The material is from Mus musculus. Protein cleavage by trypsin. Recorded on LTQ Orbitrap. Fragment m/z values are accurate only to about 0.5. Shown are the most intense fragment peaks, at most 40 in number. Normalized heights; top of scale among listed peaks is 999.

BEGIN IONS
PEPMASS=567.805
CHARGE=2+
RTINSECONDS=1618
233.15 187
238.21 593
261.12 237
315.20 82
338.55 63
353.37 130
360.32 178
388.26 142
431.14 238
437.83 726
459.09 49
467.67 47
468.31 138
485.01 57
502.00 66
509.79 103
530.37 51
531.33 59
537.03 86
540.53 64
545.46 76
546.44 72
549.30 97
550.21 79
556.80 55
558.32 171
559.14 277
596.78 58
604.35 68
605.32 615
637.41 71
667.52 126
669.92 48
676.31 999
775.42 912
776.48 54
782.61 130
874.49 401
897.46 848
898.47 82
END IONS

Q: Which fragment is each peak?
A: 233.15 [a2]; 238.21 [y2]; 261.12 [b2]; 353.37 [y3]; 360.32 [b3]; 388.26 [y7++]; 437.83 [y8++]; 468.31 [y4]; 530.37 [b5]; 559.14 [precursor-H2O++]; 605.32 [y5]; 667.52 [b6]; 676.31 [y6]; 775.42 [y7]; 776.48 [y7 13C]; 782.61 [b7]; 874.49 [y8]; 897.46 [b8]; 898.47 [b8 13C]

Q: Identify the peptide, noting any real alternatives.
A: FLVVAHDDGR(+6)
Match confidence: 0.99

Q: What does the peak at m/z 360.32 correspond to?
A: The ion b3 accounts for m/z 360.32: the first 3 residues (FLV), charge 1+.